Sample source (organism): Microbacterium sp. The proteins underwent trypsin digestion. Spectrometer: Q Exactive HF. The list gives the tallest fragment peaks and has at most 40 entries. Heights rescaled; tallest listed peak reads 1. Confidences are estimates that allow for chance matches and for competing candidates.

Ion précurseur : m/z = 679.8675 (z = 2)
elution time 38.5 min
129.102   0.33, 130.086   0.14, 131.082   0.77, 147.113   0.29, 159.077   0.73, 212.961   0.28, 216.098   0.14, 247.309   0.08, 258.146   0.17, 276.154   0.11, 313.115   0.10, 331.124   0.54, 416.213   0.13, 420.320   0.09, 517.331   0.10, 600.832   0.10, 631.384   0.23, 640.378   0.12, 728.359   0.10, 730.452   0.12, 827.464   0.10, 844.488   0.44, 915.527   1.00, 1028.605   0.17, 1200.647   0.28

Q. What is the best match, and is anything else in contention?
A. SAGDLANVNKLEK
ID confidence: very high, 99%

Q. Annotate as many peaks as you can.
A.
m/z 147.113: y1
m/z 276.154: y2
m/z 517.331: y4
m/z 631.384: y5
m/z 730.452: y6
m/z 844.488: y7
m/z 915.527: y8
m/z 1028.605: y9
m/z 1200.647: y11
m/z 600.832: y11^2
m/z 159.077: b2
m/z 216.098: b3
m/z 331.124: b4
m/z 728.359: b8
m/z 129.102: y1-18
m/z 130.086: y1-17
m/z 258.146: y2-18
m/z 827.464: y7-17
m/z 313.115: b4-18
m/z 131.082: a2

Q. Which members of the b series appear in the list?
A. b2, b3, b4 and b8.

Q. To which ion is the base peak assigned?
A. The ion y8 accounts for m/z 915.527: the last 8 residues (ANVNKLEK), charge 1+.

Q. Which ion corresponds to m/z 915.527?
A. m/z 915.527 is labelled y8, which refers to the last 8 residues (ANVNKLEK), charge 1+.

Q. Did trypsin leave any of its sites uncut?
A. The number of missed sites is 1: after K10.